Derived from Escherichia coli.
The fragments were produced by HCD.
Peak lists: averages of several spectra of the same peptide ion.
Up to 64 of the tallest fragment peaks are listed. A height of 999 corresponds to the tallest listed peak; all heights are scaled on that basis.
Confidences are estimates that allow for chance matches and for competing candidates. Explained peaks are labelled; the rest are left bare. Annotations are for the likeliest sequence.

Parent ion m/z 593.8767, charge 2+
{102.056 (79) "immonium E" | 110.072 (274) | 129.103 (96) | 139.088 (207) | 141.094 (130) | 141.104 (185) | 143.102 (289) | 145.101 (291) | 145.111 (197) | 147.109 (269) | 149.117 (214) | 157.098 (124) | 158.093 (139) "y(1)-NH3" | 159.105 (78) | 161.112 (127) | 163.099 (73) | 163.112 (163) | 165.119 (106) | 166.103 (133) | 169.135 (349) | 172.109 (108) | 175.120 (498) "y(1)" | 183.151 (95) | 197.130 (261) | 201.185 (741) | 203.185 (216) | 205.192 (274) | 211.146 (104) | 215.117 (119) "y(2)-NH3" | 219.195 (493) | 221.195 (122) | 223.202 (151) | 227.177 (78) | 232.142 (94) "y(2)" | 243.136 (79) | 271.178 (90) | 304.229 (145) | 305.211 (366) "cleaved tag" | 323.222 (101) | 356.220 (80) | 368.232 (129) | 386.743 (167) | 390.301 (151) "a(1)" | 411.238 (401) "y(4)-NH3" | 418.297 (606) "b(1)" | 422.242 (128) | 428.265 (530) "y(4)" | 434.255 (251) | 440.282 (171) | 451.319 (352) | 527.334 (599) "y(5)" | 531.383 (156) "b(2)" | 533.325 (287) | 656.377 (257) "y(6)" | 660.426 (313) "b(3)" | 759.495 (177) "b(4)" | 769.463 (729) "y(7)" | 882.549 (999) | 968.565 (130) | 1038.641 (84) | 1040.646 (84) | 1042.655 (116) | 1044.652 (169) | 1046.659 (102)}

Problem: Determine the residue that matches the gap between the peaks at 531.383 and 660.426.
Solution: They sit 129.043 apart, and that matches glutamate (E) (residue mass 129.043).

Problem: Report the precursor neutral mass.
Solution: It comes to 1185.739 Da, via (m/z − 1.00728) × 2.

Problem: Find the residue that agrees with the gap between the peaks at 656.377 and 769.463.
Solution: Between the peaks lies a gap of 113.086, matching leucine or isoleucine (L/I), for which the residue mass is 113.084.

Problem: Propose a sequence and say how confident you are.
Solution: [+304.2054]-ILEVPVGR
Confidence: secure

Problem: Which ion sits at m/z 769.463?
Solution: What appears at m/z 769.463 is y(7), namely the last 7 residues (LEVPVGR), charge 1+.

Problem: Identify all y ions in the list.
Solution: y1, y2, y4, y5, y6 and y7.

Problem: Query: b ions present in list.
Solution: b1, b2, b3 and b4.